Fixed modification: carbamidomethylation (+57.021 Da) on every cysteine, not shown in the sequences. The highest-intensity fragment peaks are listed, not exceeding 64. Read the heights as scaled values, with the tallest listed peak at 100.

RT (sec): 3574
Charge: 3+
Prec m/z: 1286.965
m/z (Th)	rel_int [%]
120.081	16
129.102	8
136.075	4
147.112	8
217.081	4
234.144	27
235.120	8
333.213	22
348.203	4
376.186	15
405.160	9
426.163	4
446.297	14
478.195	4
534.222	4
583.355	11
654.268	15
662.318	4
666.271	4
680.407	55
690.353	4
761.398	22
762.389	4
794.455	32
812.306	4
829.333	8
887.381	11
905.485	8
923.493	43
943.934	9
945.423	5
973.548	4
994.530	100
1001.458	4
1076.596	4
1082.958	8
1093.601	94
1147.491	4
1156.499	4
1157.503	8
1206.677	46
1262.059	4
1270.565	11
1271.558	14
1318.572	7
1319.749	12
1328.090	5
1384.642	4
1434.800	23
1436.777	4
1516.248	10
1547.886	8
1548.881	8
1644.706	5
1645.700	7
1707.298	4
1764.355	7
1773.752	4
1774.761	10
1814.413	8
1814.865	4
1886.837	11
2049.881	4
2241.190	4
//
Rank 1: STDTFNYATYHTLEEIYDFLDLLVAENPHLVSK (very high)
Modifications: none; Calculated mass: 3857.8676 Da; Matched intensity: 83%; From protein: Carboxypeptidase A1 (CPA1, P15085); Organism: Homo sapiens; Precursor neutral mass: 3857.873 Da; Order not shown by the fragments: S1-T4, F5-N6, A8-E14
Peak assignments: 120.08 immonium F; 129.10 y1-H2O; 136.08 immonium Y; 147.11 y1; 217.08 int TD; 234.14 y2; 235.12 int PH; 333.21 y3; 348.20 int PHL; 376.19 int DFL; 405.16 b4; 426.16 int YDF; 446.30 y4; 478.20 int DTFN; 534.22 b5-H2O; 583.36 y5; 666.27 b6; 680.41 y6; 794.46 y7; 812.31 b7-NH3; 829.33 b7; 887.38 b15^2+; 905.49 y16^2+; 923.49 y8; 943.93 b16^2+; 994.53 y9; 1082.96 b18^2+; 1093.60 y10; 1147.49 b19-H2O^2+; 1156.50 b19^2+; 1206.68 y11; 1262.06 b21-NH3^2+; 1270.57 b21^2+; 1318.57 b22-NH3^2+; 1319.75 y12; 1434.80 y13; 1547.89 y14; 1548.88 y14 isotope; 1644.71 b14; 1645.70 b14 isotope; 1707.30 b29^2+; 1773.75 b15; 1886.84 b16; 2049.88 b17

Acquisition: Sample: Homo sapiens. Proteolysis: trypsin. Note that fragmentation was by HCD.